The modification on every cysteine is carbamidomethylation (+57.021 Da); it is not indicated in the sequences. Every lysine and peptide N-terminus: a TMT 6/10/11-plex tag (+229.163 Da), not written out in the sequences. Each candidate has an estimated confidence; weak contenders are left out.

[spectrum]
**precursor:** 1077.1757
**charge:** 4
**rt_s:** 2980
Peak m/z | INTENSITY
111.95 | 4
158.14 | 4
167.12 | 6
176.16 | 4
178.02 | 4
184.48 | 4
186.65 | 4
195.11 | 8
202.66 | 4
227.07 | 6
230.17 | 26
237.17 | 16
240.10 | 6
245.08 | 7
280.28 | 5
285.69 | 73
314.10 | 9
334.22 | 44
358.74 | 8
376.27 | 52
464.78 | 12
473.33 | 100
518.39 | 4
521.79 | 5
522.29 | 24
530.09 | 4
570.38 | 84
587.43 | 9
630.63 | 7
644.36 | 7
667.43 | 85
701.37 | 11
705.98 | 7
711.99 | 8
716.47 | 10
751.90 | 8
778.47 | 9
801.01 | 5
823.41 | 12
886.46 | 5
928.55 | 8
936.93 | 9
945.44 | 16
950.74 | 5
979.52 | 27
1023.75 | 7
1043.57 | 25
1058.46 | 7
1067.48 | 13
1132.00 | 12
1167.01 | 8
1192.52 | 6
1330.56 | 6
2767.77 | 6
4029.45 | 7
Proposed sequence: KEPDDSRDEDEDEDES[Phospho]S[Phospho]EEDS[Phospho]EDEEPPPK (70%); something unlisted (30%)
Observed mass: 4304.674 Da
Interpreted peaks:
167.12: internal PP-CO
195.11: internal PP
227.07: internal DE-H2O
230.17: intact tag
237.17: y2²⁺
245.08: internal DE
285.69: y3²⁺
334.22: y4²⁺
358.74: b2²⁺
376.27: y1
464.78: b4²⁺
473.33: y2
522.29: b5²⁺
570.38: y3
587.43: b1
630.63: b12³⁺
667.43: y4
701.37: b8²⁺
711.99: b14³⁺
716.47: b2
778.47: y5-H2O
823.41: b10²⁺
928.55: b4
936.93: b12-NH3²⁺
945.44: b12²⁺
1043.57: b5
1058.46: b14-H2O²⁺
1067.48: b14²⁺
1132.00: b15²⁺

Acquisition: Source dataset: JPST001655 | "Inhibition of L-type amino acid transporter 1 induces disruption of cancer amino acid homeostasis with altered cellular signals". Sample from Homo sapiens. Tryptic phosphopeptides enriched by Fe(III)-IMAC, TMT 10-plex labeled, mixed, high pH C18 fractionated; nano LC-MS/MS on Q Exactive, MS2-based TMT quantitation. Conditions of this sample: material: biliary tract cancer cells; strain: KKU-100; time: 30 min; extract: Fe(III)-IMAC phosphopeptide enrichment. Digestion was done with trypsin. Acquired on Q Exactive.